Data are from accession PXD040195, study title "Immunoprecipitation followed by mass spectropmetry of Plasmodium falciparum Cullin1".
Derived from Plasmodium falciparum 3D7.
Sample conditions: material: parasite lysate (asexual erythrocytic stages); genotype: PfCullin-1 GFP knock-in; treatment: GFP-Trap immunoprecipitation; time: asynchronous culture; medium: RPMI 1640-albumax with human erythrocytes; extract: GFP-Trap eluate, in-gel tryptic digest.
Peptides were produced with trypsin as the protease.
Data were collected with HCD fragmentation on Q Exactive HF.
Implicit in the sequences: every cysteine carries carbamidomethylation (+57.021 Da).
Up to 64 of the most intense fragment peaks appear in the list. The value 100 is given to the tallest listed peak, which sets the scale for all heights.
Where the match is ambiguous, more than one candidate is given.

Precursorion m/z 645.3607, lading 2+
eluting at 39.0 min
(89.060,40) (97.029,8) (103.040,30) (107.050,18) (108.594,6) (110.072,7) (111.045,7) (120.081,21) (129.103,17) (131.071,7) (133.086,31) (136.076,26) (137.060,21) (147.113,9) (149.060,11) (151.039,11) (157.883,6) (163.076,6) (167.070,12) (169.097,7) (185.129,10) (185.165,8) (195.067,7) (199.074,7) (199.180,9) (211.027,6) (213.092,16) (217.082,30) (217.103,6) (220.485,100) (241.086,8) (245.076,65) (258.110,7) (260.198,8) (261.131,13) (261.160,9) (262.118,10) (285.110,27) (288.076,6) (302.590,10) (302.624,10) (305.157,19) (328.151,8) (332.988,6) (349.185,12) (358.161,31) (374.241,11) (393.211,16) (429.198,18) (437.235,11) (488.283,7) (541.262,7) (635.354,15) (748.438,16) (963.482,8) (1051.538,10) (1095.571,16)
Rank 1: DEIAILFNNLK
Estimated probability: 99%
Mods: none; Elemental formula: C59H96N14O18; Share of listed intensity explained: 28%; Source protein: PUB domain-containing protein, putative (PF3D7_0931400, C0H579); Protein positions: 204-214; Taxon: Plasmodium falciparum; Neutral mass: 1288.707 Da; Order not shown by the fragments: D1-E2
What each peak is:
ion	m/z
b2+	245.076
b3+	358.161
a2+	217.082
imm. F	120.081
b4+	429.198
y1-H2O+	129.103
y6+	748.438
y5+	635.354
y3+	374.241
y1+	147.113
y2+	260.198
y4+	488.283